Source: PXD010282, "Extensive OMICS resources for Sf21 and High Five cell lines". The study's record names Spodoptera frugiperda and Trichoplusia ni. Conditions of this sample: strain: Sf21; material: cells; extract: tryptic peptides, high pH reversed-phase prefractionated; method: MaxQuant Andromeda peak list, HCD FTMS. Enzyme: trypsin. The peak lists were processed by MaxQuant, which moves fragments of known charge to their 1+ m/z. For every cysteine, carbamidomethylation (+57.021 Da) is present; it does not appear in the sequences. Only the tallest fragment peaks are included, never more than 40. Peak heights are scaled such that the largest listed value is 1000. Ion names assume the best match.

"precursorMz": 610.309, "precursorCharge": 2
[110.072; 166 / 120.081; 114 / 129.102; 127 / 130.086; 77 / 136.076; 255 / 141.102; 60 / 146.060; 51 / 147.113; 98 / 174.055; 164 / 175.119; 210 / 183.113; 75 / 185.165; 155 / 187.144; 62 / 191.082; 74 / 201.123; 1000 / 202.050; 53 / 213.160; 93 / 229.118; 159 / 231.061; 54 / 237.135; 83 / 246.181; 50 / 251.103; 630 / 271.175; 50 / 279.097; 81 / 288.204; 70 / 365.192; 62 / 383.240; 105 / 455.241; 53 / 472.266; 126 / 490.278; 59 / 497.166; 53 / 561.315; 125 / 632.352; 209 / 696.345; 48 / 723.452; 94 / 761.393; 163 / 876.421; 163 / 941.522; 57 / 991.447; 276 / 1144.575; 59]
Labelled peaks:
| m/z | ion |
|---|---|
| 147.11 | y1 +K |
| 246.18 | y2 +V |
| 383.24 | y3 +H |
| 723.45 | y6 +LNL |
| 941.52 | y7 +W(+31.99) |
| 279.10 | b2 +DY |
| 497.17 | b3 +W(+31.99) |
| 129.10 | y1-18 |
| 130.09 | y1-17 |
| 251.10 | a2 |
| 365.19 | internal NLH |
| 110.07 | Imm-H |
| 136.08 | Imm-Y |
Potential peptides:
1. DYW(+31.99)LNLHVK | medium, 75%
Observed mass: 1218.603 Da